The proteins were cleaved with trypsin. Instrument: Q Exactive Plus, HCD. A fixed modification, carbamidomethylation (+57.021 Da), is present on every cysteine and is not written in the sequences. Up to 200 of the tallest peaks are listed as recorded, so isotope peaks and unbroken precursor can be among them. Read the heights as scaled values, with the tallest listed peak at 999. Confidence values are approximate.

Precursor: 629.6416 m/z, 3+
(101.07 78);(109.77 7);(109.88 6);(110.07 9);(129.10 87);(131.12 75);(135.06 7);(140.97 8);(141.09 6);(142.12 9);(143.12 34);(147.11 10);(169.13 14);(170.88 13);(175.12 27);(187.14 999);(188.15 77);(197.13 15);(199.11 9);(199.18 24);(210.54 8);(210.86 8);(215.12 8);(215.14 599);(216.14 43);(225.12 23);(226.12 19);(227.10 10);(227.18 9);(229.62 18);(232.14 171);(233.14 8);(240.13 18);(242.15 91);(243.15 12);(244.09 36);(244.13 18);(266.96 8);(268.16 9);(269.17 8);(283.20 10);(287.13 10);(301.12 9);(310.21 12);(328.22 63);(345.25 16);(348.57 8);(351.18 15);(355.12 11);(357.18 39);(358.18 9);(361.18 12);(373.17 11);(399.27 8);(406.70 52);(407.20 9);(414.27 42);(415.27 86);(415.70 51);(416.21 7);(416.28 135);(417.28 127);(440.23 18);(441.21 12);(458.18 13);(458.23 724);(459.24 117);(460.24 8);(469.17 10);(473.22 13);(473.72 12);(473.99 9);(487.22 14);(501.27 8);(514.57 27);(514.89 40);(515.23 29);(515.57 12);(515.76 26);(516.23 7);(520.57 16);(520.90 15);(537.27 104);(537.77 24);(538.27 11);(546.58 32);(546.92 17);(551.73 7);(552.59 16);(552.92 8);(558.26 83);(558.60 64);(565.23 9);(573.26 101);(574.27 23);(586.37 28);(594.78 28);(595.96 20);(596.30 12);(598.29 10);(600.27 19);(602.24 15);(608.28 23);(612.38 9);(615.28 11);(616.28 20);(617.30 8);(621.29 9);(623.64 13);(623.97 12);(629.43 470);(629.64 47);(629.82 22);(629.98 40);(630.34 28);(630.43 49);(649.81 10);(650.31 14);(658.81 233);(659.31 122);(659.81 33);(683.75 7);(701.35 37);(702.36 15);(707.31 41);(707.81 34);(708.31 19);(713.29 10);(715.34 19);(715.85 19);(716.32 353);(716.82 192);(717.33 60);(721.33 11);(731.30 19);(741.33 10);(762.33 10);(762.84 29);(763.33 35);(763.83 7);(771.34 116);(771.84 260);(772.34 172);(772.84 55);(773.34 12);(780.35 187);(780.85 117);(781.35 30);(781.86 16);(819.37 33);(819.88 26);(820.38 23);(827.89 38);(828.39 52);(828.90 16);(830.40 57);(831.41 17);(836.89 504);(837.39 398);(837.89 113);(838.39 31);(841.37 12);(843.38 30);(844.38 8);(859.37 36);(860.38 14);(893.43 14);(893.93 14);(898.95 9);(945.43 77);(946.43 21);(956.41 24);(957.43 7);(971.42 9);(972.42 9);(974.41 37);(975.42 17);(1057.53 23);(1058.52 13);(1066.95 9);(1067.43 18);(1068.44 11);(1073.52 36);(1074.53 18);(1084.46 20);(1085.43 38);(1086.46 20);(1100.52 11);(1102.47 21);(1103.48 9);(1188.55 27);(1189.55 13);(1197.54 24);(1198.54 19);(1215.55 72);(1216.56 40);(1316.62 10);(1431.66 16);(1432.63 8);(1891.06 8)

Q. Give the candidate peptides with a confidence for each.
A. {"TLLQDGADKDEKDPEGR": "99%"}

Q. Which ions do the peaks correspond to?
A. y1 at 175.12 | y2 at 232.14 | y3 at 361.18 | y4 at 458.23 | y4^2+ at 229.62 | y5 at 573.26 | y5^2+ at 287.13 | y6 at 701.35 | y6^2+ at 351.18 | y7 at 830.40 | y7^2+ at 415.70 | y8 at 945.43 | y8^2+ at 473.22 | y9 at 1073.52 | y9^2+ at 537.27 | y10 at 1188.55 | y10^2+ at 594.78 | y12 at 1316.62 | y12^2+ at 658.81 | y13^2+ at 716.32 | y14^2+ at 780.35 | y14^3+ at 520.57 | y15^2+ at 836.89 | y15^3+ at 558.26 | y16^2+ at 893.43 | y16^3+ at 595.96 | b2 at 215.14 | b3 at 328.22 | b13^2+ at 715.34 | b15^2+ at 828.39 | y4-18 at 440.23 | y4-17 at 441.21 | y7-18^2+ at 406.70 | y11-18^2+ at 621.29 | y12-18^2+ at 649.81 | y13-18^2+ at 707.31 | y14-18^2+ at 771.34 | y14-17^2+ at 771.84 | y15-18^2+ at 827.89 | b2-18 at 197.13 | b3-18 at 310.21 | a2 at 187.14 | parent-18^3+ at 623.64 | parent^3+ at 629.64 | PE-28 internal at 199.11 | LL-28 internal at 199.18 | PE internal at 227.10 | LL internal at 227.18 | LQ internal at 242.15 | QD internal at 244.09 | DK internal at 244.13 | QDG internal at 301.12 | LQD internal at 357.18 | KDE internal at 373.17 | KDEK internal at 501.27 | imm. Q at 101.07 | a2 isotope at 188.15 | b2 isotope at 216.14 | y2 isotope at 233.14 | LQ internal isotope at 243.15 | LQD internal isotope at 358.18 | y7-18^2+ isotope at 407.20 | y4 isotope at 459.24 | y4 2nd isotope at 460.24 | y8^2+ isotope at 473.72 | y9^2+ isotope at 537.77 | y9^2+ 2nd isotope at 538.27 | y15^3+ isotope at 558.60 | y5 isotope at 574.27 | y16^3+ isotope at 596.30 | parent-18^3+ isotope at 623.97 | parent^3+ isotope at 629.98 | y12-18^2+ isotope at 650.31 | y12^2+ isotope at 659.31 | y12^2+ 2nd isotope at 659.81 | y6 isotope at 702.36 | y13-18^2+ isotope at 707.81 | y13-18^2+ 2nd isotope at 708.31 | b13^2+ isotope at 715.85 | y13^2+ isotope at 716.82 | y13^2+ 2nd isotope at 717.33 | y14-17^2+ isotope at 772.34 | y14-17^2+ 2nd isotope at 772.84 | y14-17^2+ 3rd isotope at 773.34 | y14^2+ isotope at 780.85 | y14^2+ 2nd isotope at 781.35 | y14^2+ 3rd isotope at 781.86 | y15^2+ isotope at 837.39 | y15^2+ 2nd isotope at 837.89 | y15^2+ 3rd isotope at 838.39 | y16^2+ isotope at 893.93 | y8 isotope at 946.43 | y10 isotope at 1189.55